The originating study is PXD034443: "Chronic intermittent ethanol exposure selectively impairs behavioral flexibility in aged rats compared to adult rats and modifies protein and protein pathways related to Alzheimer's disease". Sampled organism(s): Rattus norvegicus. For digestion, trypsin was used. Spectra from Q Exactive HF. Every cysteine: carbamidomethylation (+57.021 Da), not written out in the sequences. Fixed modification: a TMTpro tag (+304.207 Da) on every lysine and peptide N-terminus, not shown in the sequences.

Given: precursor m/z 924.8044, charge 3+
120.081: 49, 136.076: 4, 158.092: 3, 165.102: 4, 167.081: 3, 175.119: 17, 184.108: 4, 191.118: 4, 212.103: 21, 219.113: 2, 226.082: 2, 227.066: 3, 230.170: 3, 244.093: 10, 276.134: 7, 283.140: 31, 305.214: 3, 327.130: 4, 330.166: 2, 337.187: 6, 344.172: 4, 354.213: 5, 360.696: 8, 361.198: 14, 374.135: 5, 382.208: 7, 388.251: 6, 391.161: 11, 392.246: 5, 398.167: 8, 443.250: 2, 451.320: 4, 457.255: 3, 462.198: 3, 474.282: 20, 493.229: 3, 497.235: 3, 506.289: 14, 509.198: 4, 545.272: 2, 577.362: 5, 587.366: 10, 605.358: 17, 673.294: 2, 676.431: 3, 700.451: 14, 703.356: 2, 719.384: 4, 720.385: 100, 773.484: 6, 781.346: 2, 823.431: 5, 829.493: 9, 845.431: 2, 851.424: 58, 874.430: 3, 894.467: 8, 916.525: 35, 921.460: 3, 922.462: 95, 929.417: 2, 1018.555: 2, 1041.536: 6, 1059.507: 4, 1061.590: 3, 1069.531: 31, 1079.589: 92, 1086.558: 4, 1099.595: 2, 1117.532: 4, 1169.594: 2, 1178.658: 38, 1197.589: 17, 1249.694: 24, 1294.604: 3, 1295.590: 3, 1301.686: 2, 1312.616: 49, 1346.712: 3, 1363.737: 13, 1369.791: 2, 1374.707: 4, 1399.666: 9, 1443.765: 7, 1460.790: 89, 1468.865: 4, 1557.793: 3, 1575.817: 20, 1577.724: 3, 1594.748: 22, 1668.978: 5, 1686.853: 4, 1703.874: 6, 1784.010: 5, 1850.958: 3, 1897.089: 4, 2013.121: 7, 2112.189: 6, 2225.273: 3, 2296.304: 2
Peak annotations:
- 720.385: b4
- 922.462: b6
- 1079.589: y8
- 1460.790: y12
- 851.424: b5
- 120.081: imm(F)
- 1312.616: b9
- 1178.658: y9
- 916.525: y7
- 283.140: PNA internal
- 1069.531: b7
- 1249.694: y10
- 1594.748: b12
- 212.103: PN internal
- 474.282: y3
- 1575.817: y13
- 175.119: y1
- 1197.589: b8
- 605.358: b3
- 361.198: y2
- 700.451: y5
- 506.289: b2
- 1363.737: y11
- 391.161: FQD internal
- 587.366: y4
- 244.093: QD internal
- 829.493: y6
- 398.167: DPNA internal
- 894.467: a6
- 276.134: FQ internal
- 382.208: PNAV internal
- 1443.765: y12-NH3
- 1041.536: a7
- 1703.874: y14
- 392.246: b1
- 577.362: a3
- 823.431: a5
- 184.108: PN-CO internal
- 327.130: DPN internal
- 136.076: imm(Y)
- 344.172: y2-NH3
- 1686.853: y14-NH3
- 191.118: AF-CO internal
- 1295.590: b9-NH3
- 1577.724: b12-NH3
- 305.214: whole tag
- 1557.793: y13-H2O
- 1294.604: b9-H2O
- 457.255: y3-NH3
- 493.229: YSEL internal
- 1346.712: y11-NH3
- 1850.958: y15
- 462.198: AFQD internal
- 158.092: y1-NH3
- 219.113: AF internal
- 1169.594: a8
- 330.166: SEL internal
- 703.356: b4-NH3
- 545.272: PNAVY internal
- 443.250: SELI internal
Likeliest peptide: SNVDMAFQDPNAVYSELILWR
Probability correct: 99%
Other possibilities: none close
Precursor error: +0.0 ppm
Explained intensity: 87%
Cleavages seen: 20 of 20
Protein: DmX-like protein 1 (Dmxl1, A0A8I5ZU67)
Position in protein: 689-709
Taxon: Rattus norvegicus
Precursor neutral mass: 2771.391 Da
Order taken from the database: none